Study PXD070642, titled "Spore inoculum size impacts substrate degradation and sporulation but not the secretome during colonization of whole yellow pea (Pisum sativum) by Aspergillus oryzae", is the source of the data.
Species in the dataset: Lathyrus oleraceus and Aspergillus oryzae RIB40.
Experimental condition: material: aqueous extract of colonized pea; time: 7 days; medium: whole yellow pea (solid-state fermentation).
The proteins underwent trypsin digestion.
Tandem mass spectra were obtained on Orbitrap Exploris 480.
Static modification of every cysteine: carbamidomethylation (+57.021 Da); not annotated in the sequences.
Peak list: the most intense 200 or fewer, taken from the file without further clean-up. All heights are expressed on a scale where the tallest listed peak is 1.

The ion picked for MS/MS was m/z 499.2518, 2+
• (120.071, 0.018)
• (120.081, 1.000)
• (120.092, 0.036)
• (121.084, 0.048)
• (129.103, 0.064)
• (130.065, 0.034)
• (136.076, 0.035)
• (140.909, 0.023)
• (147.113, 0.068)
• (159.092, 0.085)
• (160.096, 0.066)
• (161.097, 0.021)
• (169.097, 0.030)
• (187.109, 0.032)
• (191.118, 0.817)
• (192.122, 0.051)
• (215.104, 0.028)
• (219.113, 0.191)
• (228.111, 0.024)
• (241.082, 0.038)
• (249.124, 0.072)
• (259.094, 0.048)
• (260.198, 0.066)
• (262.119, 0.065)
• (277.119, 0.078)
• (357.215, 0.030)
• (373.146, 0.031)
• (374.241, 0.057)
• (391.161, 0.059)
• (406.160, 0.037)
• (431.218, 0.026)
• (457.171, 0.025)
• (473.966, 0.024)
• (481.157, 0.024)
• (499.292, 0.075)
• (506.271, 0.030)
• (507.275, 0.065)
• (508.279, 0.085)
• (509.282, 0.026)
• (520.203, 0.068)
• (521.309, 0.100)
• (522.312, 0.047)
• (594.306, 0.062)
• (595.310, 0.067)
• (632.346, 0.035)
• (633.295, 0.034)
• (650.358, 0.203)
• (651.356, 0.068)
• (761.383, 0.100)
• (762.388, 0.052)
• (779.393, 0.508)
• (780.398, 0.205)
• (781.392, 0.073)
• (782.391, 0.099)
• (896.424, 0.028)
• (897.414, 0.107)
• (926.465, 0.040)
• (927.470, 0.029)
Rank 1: AFEEFNIK (almost certain)
PTMs: none | Chemical formula: C47H68N10O14 | Species: Aspergillus oryzae
Fragment annotation:
| m/z | ion |
|---|---|
| 120.081 | F immonium |
| 121.084 | F immonium iso1 |
| 129.103 | y1-H2O |
| 147.113 | y1 |
| 191.118 | a2 |
| 192.122 | a2 iso1 |
| 219.113 | b2 |
| 241.082 | EE-H2O internal |
| 249.124 | FE-CO internal |
| 259.094 | EE internal |
| 260.198 | y2 |
| 262.119 | FN internal |
| 277.119 | FE internal |
| 357.215 | y3-NH3 |
| 374.241 | y3 |
| 391.161 | EFN internal |
| 406.160 | FEE internal |
| 520.203 | EEFN internal |
| 521.309 | y4 |
| 522.312 | y4 iso1 |
| 632.346 | y5-H2O |
| 650.358 | y5 |
| 651.356 | y5 iso1 |
| 761.383 | y6-H2O |
| 762.388 | y6-H2O iso1 |
| 779.393 | y6 |
| 780.398 | y6 iso1 |
| 926.465 | y7 |
| 927.470 | y7 iso1 |